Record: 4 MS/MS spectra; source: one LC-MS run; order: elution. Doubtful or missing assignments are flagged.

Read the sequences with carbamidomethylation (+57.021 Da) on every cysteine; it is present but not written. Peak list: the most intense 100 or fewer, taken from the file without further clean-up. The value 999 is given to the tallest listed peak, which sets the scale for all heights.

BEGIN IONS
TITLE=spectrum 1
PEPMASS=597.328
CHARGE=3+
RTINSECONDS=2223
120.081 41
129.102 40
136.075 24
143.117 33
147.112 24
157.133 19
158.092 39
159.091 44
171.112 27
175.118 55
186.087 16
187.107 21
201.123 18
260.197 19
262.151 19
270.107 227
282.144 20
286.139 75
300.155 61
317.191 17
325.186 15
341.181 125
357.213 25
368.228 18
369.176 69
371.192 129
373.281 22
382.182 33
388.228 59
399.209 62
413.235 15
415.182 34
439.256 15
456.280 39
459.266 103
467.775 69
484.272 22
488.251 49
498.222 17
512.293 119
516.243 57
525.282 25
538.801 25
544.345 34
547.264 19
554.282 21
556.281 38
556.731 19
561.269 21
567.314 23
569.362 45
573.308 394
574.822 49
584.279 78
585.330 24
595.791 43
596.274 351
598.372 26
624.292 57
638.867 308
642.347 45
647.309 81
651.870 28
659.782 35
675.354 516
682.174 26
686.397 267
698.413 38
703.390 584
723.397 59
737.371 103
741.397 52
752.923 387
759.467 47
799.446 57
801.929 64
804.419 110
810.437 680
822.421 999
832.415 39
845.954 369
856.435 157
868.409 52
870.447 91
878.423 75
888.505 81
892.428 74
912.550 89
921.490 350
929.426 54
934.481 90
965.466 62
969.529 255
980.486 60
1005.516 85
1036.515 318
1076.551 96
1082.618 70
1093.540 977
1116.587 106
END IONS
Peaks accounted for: 143.117 -> a2 | 158.092 -> y1-NH3 | 171.112 -> b2 | 175.118 -> y1 | 286.139 -> b3 | 317.191 -> y3 | 357.213 -> VEK internal | 388.228 -> y4 | 415.182 -> ADVE internal | 456.280 -> VEKV internal | 459.266 -> y5 | 525.282 -> y10++ | 556.281 -> y6-NH3 | 573.308 -> y6 | 574.822 -> y11++ | 638.867 -> y12++ | 642.347 -> b6 | 686.397 -> y7 | 703.390 -> y13++ | 723.397 -> b7-H2O | 752.923 -> y14++ | 801.929 -> y15-NH3++ | 810.437 -> y15++ | 845.954 -> y16++ | 878.423 -> b8 | 912.550 -> y9
Match: VADVEKVDLIINAAAAR with a sodium ion in place of a proton (+21.982 Da) (unlocalised)
Probability correct: 90%
Could also be: none

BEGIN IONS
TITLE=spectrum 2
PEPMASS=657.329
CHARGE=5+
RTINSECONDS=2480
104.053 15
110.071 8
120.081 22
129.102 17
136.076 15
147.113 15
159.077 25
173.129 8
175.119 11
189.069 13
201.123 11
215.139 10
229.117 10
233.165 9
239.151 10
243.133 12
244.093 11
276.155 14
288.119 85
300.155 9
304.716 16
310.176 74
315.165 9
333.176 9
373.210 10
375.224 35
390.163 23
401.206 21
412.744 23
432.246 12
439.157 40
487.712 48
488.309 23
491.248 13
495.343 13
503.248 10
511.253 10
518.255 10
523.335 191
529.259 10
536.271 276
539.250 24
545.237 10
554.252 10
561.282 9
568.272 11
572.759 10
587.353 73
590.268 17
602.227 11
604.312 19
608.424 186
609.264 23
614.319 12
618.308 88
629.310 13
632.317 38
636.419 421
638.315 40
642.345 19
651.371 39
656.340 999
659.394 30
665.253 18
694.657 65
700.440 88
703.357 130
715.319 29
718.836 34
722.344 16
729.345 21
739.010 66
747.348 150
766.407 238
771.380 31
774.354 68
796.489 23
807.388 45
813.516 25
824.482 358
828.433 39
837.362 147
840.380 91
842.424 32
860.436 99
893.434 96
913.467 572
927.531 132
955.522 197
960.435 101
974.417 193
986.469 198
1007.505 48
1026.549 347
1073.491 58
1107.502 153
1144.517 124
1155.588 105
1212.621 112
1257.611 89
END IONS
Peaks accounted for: 104.053 -> immonium M | 110.071 -> immonium H | 129.102 -> y1-H2O | 136.076 -> immonium Y | 147.113 -> y1 | 175.119 -> b3-H2O++ | 244.093 -> GEG internal | 310.176 -> y2 | 375.224 -> b7-H2O++ | 390.163 -> PEY internal | 412.744 -> b8++ | 439.157 -> HADD internal | 487.712 -> y8++ | 518.255 -> y4-H2O | 536.271 -> y4 | 608.424 -> a6 | 629.310 -> y11++ | 636.419 -> b6 | 638.315 -> b18+++ | 739.010 -> y20+++ | 796.489 -> a8 | 824.482 -> b8 | 837.362 -> y7 | 893.434 -> y16++ | 927.531 -> a9 | 955.522 -> b9 | 974.417 -> y8 | 986.469 -> y18++ | 1073.491 -> y9 | 1144.517 -> y10 | 1257.611 -> y11
Match: VR(me)PIGVMGMLDQGEGDDKLIAVHADDPEYK
Probability correct: 40%
Could also be: none

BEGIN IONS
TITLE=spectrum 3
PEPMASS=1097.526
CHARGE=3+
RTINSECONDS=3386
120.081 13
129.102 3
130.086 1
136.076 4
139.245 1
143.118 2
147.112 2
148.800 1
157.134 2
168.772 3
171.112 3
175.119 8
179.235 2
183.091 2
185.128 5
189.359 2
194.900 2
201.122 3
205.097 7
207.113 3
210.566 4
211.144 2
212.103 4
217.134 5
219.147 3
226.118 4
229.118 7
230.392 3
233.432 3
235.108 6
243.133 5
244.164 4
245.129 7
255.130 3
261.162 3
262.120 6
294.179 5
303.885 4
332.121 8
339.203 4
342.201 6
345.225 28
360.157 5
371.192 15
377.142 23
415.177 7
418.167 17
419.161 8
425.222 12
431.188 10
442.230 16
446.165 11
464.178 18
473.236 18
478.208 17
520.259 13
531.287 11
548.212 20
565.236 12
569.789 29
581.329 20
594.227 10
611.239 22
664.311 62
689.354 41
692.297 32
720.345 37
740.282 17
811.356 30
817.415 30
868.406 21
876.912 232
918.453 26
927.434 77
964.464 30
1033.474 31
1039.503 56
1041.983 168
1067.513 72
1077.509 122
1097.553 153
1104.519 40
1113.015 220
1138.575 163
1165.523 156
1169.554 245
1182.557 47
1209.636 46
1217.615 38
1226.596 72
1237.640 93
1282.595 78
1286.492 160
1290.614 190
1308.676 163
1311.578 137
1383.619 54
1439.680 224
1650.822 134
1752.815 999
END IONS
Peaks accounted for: none made
Match: unidentified

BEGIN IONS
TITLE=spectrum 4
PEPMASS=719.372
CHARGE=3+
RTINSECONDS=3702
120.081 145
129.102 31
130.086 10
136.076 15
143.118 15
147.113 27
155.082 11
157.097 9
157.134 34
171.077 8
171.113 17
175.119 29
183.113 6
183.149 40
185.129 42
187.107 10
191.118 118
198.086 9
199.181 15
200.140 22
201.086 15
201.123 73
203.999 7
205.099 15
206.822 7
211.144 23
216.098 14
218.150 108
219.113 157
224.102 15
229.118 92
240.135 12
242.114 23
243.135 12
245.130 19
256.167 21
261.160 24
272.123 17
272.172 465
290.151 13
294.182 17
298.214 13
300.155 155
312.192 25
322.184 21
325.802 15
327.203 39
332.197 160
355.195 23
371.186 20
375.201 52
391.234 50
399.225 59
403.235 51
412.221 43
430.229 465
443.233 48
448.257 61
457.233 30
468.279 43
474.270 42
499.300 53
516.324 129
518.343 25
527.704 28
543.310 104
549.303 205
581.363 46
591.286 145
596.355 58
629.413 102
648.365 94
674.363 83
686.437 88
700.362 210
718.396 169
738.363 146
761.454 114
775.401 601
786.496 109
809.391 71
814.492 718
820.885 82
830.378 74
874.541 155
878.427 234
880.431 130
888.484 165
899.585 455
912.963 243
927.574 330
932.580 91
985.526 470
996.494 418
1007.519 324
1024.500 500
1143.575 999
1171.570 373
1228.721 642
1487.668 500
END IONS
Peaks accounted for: 120.081 -> immonium F | 129.102 -> y1-H2O | 130.086 -> y1-NH3 | 147.113 -> y1 | 191.118 -> a2 | 200.140 -> y2-H2O | 201.123 -> y2-NH3 | 218.150 -> y2 | 219.113 -> b2 | 256.167 -> ALA internal | 294.182 -> PIT-H2O internal | 298.214 -> LAL internal | 312.192 -> PIT internal | 332.197 -> b3 | 403.235 -> b4 | 412.221 -> y4-H2O | 430.229 -> y4 | 443.233 -> PITM internal | 543.310 -> y5 | 775.401 -> y7 | 888.484 -> y8 | 912.963 -> y17++ | 1024.500 -> b10 | 1143.575 -> a11 | 1171.570 -> b11
Match: AFLALAEASQFPITMLPDAK and a sodium ion in place of a proton (+21.982 Da), position not fixed by the fragments
Probability correct: 90%
Could also be: none

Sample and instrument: This one is from Polytomella sp. SAG 198.80. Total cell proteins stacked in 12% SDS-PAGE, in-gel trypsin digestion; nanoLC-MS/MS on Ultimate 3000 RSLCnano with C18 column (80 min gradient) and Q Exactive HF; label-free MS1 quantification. Sample details: strain: SAG 198.80; material: cells; medium: HBP medium with butyrate (1 gC/L); time: exponential growth phase. The protease used was trypsin. Which instrument? Q Exactive HF.